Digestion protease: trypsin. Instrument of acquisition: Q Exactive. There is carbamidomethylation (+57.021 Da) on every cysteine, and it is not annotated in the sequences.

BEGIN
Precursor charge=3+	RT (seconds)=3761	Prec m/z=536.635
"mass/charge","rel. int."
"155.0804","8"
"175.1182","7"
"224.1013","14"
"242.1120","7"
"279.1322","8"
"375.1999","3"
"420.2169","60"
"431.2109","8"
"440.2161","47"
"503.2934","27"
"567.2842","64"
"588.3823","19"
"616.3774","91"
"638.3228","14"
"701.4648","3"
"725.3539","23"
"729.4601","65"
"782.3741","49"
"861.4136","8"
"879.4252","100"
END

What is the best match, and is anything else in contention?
{"KGGLFILPGSAFGTSR": "very high"}

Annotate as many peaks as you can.
y1: 175.1182
y4: 420.2169
y5: 567.2842
y6: 638.3228
y7: 725.3539
y8: 782.3741
y9: 879.4252
y9 2+: 440.2161
b5: 503.2934
b6: 616.3774
b7: 729.4601
y9-H2O: 861.4136
y9-H2O 2+: 431.2109
a6: 588.3823
a7: 701.4648
int. PG: 155.0804
int. PGS-H2O: 224.1013
int. PGS: 242.1120
int. GGLF: 375.1999

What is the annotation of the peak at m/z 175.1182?
m/z 175.1182 is labelled y1, which refers to the last residue (R), charge 1+.